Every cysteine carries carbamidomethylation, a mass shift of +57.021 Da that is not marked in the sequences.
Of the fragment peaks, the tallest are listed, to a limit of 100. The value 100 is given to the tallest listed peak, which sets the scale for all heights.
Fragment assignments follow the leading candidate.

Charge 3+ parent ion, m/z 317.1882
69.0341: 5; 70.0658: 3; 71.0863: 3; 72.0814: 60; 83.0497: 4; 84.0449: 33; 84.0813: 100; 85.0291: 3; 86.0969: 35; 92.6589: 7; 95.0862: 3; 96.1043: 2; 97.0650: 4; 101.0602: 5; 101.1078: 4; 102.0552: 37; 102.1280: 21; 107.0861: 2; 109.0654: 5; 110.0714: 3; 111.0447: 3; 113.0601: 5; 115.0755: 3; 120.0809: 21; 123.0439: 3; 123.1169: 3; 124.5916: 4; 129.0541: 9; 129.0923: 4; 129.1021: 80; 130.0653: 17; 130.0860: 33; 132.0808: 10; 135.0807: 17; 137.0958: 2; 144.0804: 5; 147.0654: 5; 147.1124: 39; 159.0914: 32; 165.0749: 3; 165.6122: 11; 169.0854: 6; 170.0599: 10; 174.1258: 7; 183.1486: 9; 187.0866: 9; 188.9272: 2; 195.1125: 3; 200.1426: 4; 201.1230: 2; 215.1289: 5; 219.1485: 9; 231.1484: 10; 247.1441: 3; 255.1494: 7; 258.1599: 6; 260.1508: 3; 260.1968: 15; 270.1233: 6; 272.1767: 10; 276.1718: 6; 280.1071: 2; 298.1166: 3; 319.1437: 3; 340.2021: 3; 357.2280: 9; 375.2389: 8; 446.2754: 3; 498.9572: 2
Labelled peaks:
147.1124,y1
260.1968,y2
446.2754,y3
276.1718,b2
375.2389,b3
129.1021,y1-H2O
130.0860,y1-NH3
215.1289,y3-NH3++
258.1599,b2-H2O
357.2280,b3-H2O
101.1078,a1
72.0814,imm. V
84.0449,imm. E-H2O
84.0813,imm. K-NH3
86.0969,imm. L/I
102.0552,imm. E
120.0809,imm. F
159.0914,imm. W
Best match: KFVEWLK - 0.95
Modifications: none
Chemical formula: C48H72N10O10
Bond coverage: 5 of 6
From protein: eIF5-mimic protein 2 (BZW1, Q7L1Q6)

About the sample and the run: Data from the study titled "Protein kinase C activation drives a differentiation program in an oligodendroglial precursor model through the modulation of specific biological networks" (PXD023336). The analysed material came from Homo sapiens. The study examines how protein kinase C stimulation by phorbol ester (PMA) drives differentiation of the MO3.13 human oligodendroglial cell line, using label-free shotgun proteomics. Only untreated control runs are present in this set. Experimental condition: strain: MO3.13 oligodendroglial cell line; material: cells; treatment: untreated control; medium: DMEM high glucose with 10% FBS. Protein digestion was performed with trypsin. The measurements used Q Exactive as the mass spectrometer and HCD for fragmentation.